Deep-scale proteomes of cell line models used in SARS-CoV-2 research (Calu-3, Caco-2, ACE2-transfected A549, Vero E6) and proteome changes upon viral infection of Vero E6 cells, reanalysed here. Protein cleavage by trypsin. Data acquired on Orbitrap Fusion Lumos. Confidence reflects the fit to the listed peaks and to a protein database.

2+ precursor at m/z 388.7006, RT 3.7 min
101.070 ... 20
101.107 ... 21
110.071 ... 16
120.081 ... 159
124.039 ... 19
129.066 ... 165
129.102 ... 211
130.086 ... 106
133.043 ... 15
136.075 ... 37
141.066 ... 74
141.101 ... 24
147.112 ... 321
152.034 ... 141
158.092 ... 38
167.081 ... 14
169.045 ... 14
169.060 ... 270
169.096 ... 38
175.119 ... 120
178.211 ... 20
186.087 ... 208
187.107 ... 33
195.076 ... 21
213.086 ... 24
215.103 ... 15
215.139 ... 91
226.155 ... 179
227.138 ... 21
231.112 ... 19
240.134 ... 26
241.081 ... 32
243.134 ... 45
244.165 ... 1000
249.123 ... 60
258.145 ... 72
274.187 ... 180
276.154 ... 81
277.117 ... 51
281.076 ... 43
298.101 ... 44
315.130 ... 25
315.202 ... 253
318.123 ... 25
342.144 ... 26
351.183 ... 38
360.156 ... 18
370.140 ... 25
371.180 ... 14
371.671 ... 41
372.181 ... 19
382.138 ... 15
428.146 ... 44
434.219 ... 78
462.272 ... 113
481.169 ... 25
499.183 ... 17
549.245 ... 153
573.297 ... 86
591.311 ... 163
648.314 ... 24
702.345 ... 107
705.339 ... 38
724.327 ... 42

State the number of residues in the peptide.
7 residues in total.

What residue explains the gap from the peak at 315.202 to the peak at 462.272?
Gap of 147.070 observed, consistent with residue mass 147.068 for phenylalanine (F).

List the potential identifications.
1. GQEFAPK - 0.98

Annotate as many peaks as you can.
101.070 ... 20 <immonium Q>
101.107 ... 21 <immonium K>
110.071 ... 16 <n/a>
120.081 ... 159 <immonium F>
124.039 ... 19 <n/a>
129.066 ... 165 <n/a>
129.102 ... 211 <y1-H2O>
130.086 ... 106 <y1-NH3>
133.043 ... 15 <n/a>
136.075 ... 37 <n/a>
141.066 ... 74 <n/a>
141.101 ... 24 <internal AP-CO>
147.112 ... 321 <y1>
152.034 ... 141 <n/a>
158.092 ... 38 <a2>
167.081 ... 14 <n/a>
169.045 ... 14 <n/a>
169.060 ... 270 <b2-NH3>
169.096 ... 38 <internal AP>
175.119 ... 120 <n/a>
178.211 ... 20 <n/a>
186.087 ... 208 <b2>
187.107 ... 33 <n/a>
195.076 ... 21 <n/a>
213.086 ... 24 <n/a>
215.103 ... 15 <n/a>
215.139 ... 91 <n/a>
226.155 ... 179 <y2-H2O>
227.138 ... 21 <y2-NH3>
231.112 ... 19 <n/a>
240.134 ... 26 <n/a>
241.081 ... 32 <n/a>
243.134 ... 45 <n/a>
244.165 ... 1000 <y2>
249.123 ... 60 <internal EF-CO>
258.145 ... 72 <n/a>
274.187 ... 180 <n/a>
276.154 ... 81 <n/a>
277.117 ... 51 <internal EF>
281.076 ... 43 <n/a>
298.101 ... 44 <b3-NH3>
315.130 ... 25 <b3>
315.202 ... 253 <y3>
318.123 ... 25 <n/a>
342.144 ... 26 <n/a>
351.183 ... 38 <y6-H2O²⁺>
360.156 ... 18 <n/a>
370.140 ... 25 <n/a>
371.180 ... 14 <n/a>
371.671 ... 41 <n/a>
372.181 ... 19 <n/a>
382.138 ... 15 <n/a>
428.146 ... 44 <n/a>
434.219 ... 78 <n/a>
462.272 ... 113 <y4>
481.169 ... 25 <n/a>
499.183 ... 17 <n/a>
549.245 ... 153 <n/a>
573.297 ... 86 <y5-H2O>
591.311 ... 163 <y5>
648.314 ... 24 <n/a>
702.345 ... 107 <y6-NH3>
705.339 ... 38 <n/a>
724.327 ... 42 <n/a>

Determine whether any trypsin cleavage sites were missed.
No site was missed.

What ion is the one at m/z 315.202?
m/z 315.202: y3, the last 3 residues (APK), charge 1+.